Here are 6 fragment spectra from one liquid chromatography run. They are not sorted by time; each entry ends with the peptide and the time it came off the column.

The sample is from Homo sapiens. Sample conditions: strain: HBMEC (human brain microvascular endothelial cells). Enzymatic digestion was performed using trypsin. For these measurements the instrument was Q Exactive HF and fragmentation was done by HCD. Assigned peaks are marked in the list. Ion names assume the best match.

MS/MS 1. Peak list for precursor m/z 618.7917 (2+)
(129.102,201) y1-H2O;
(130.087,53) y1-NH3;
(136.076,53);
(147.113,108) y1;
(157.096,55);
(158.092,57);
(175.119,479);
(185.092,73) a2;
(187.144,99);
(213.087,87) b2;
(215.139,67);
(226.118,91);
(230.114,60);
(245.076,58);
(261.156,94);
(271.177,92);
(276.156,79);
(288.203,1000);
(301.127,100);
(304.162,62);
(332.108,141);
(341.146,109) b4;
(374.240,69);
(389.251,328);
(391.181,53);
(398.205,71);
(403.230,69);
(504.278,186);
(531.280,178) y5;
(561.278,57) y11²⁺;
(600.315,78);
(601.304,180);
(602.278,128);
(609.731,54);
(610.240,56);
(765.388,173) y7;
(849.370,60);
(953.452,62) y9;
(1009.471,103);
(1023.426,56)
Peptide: DPAGMPHPETGK, 99%
RT: 15.7 min

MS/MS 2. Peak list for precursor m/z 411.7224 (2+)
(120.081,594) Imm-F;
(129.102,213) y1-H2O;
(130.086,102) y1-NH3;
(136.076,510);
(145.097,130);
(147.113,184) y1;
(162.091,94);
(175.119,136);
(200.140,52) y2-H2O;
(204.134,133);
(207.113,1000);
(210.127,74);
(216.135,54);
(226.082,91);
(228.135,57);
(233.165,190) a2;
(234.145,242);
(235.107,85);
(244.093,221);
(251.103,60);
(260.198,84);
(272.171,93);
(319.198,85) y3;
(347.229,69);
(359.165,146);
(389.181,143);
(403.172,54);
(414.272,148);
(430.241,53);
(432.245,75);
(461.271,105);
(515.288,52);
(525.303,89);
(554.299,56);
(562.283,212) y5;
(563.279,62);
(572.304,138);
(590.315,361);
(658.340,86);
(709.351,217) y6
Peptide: LFNETAK, 95%
RT: 17.7 min

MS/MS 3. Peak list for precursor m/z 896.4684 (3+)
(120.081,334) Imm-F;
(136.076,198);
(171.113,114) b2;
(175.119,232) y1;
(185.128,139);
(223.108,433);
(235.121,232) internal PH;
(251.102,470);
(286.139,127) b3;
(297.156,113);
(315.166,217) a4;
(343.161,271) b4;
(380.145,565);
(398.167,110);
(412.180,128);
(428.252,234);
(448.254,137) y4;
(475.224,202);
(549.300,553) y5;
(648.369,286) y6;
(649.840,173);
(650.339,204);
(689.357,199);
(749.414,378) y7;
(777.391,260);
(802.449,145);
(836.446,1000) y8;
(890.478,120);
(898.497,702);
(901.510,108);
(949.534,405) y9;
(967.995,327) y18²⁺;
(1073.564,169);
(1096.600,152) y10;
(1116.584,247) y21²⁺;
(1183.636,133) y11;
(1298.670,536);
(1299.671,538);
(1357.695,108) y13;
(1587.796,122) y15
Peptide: IGDGLSPLPHLTESSSFLSTVTSVSR, 99%
RT: 55.5 min

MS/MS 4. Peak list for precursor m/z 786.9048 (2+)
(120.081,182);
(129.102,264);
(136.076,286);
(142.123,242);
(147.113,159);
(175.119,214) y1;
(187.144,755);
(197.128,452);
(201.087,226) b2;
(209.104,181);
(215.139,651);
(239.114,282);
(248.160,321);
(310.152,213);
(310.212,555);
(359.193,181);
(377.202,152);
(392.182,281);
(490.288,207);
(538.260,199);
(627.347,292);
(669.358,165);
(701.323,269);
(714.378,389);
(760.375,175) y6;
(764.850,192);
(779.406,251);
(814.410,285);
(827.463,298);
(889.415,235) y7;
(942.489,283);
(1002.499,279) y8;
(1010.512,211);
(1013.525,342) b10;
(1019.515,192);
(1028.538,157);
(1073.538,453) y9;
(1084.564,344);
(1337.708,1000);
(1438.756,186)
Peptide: EALSVALEEAQAWR, 99%
RT: 52.6 min

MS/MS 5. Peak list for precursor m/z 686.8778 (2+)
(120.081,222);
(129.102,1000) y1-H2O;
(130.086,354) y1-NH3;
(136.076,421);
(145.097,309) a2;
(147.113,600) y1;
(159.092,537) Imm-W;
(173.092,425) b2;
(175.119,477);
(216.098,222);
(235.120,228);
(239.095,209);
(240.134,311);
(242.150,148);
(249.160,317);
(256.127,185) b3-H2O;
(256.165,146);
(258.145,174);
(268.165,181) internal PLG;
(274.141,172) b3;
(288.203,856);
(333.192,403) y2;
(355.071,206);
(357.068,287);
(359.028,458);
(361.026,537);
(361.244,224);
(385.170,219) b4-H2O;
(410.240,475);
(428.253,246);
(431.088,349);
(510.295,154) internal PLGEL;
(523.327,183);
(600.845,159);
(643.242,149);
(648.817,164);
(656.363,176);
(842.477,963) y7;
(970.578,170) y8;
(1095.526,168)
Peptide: TATEKPLGELWK, 99%
RT: 34.3 min

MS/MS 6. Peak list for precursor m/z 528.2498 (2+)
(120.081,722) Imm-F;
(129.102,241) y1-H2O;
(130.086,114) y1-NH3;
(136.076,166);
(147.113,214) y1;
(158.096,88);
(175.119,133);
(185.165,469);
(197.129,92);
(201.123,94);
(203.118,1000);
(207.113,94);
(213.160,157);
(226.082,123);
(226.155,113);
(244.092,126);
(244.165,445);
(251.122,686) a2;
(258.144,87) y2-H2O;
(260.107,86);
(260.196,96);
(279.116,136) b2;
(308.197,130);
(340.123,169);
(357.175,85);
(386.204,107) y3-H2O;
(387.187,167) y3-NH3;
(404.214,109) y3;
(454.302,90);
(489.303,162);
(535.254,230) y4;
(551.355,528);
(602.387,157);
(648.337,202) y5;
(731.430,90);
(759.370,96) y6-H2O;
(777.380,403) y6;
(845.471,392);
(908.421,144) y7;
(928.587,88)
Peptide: FMELMQEK, 99%
RT: 35.9 min